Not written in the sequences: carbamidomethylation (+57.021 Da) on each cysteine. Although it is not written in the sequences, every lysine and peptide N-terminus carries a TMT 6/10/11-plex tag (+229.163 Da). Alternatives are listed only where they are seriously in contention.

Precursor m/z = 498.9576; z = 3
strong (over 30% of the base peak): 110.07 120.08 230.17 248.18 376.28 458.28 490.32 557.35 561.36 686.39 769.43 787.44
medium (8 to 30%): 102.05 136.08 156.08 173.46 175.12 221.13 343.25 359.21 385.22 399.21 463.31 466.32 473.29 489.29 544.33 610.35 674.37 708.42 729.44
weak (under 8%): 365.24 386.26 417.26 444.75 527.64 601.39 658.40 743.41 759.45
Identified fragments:
  376.28 y1 +K
  490.32 y2 +N
  561.36 y3 +A
  708.42 y4 +F
  359.21 b1 +E
  458.28 b2 +V
  557.35 b3 +V
  686.39 b4 +E
  787.44 b5 +T
  473.29 y2-NH3
  544.33 y3-NH3
  769.43 b5-H2O
  658.40 a4
  759.45 a5
  102.05 E immonium
  120.08 F immonium
  230.17 whole tag
Potential peptides:
* EVVETFANK [0.99]
Modifications: only the fixed ones | Theoretical neutral mass: 1493.8495 Da | Precursor error: +1.0 ppm | Explained intensity: 70% | Bond coverage: 8 of 8 | Measured neutral mass: 1493.851 Da | Order not shown by the fragments: none

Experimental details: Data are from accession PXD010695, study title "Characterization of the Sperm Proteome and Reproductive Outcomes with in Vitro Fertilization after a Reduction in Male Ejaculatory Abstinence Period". The sample originates from Homo sapiens. Conditions of this sample: material: sperm from semen; clinical group: normal. Proteolytic enzyme: trypsin. For these measurements the instrument was Orbitrap Fusion and fragmentation was done by HCD.